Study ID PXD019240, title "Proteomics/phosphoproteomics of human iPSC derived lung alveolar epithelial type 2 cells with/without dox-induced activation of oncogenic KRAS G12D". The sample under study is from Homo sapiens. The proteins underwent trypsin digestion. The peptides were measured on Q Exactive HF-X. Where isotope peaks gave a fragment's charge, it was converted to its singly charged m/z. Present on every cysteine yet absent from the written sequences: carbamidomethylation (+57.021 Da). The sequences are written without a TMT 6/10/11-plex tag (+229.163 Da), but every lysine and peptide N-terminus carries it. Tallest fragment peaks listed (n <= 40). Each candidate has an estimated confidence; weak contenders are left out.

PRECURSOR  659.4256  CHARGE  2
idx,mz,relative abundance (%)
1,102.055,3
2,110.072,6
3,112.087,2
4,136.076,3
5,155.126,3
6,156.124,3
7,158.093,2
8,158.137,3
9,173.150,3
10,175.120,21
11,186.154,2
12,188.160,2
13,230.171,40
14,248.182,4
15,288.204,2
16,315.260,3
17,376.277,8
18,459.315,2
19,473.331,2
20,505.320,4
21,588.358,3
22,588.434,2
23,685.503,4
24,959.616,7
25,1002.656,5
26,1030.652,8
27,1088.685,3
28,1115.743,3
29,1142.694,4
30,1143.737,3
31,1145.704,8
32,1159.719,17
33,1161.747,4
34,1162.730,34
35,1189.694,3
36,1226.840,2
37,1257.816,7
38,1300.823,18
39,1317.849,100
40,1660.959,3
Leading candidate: LKVCALR
Certainty: highly likely, 90%
Error: -0.1 ppm; Bonds covered: 3 of 6; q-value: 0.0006; Measured neutral mass: 1316.837 Da; Residues the ladder does not order: L1-C4
Ions assigned: 112.087 -> Imm-R-NH3 | 158.093 -> y1-NH3 | 175.120 -> y1 | 230.171 -> cleaved tag | 288.204 -> y2 | 315.260 -> a1 | 959.616 -> b4 | 1002.656 -> a5 | 1030.652 -> b5 | 1115.743 -> a6 | 1143.737 -> b6 | 1317.849 -> precursor